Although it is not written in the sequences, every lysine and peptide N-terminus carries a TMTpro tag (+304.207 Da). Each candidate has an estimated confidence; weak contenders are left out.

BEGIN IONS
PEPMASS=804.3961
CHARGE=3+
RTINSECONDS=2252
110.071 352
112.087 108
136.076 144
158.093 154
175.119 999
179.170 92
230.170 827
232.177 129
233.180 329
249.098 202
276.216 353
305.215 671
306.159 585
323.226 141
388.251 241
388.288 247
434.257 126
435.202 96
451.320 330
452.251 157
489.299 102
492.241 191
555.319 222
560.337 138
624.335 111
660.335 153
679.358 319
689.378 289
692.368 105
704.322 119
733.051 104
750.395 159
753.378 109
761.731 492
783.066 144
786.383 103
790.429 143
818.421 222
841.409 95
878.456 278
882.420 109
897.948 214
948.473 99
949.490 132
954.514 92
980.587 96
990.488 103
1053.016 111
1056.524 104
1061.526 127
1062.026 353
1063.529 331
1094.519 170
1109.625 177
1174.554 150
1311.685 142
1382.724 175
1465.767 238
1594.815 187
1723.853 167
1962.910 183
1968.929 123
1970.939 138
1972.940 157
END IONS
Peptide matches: {"M(ox)TAEEM(ox)ASDELKEMR": "near certain"}
PTMs: oxidation on M1 and oxidation on M6; Elemental formula: C86[13C]14H169N21[15N]4O36S3; Matched intensity: 40%; Bond coverage: 12 of 14; From protein: Transcription elongation factor A protein 1 (TCEA1, P23193); Species: Homo sapiens; Precursor neutral mass: 2410.166 Da
Explained peaks: 112.087 immonium R-17; 158.093 y_1-17; 175.119 y_1; 305.215 whole tag; 306.159 y_2; 434.257 y_4(2+); 435.202 y_3; 452.251 b_1; 489.299 b_2-64; 555.319 y_6(2+); 560.337 b_3-64; 624.335 b_3; 689.378 b_4-64; 753.378 b_4; 783.066 prec-64(3+); 818.421 b_5-64; 882.420 b_5; 980.587 y_5; 1109.625 y_6; 1311.685 y_8; 1382.724 y_9; 1465.767 y_10-64; 1594.815 y_11-64; 1723.853 y_12-64

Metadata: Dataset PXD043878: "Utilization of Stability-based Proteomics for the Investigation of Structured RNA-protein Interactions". Taxon: Homo sapiens. Sample conditions: strain: LNCaP; material: nuclear lysate. Protein cleavage by trypsin. Instrument: Orbitrap Exploris 480, HCD.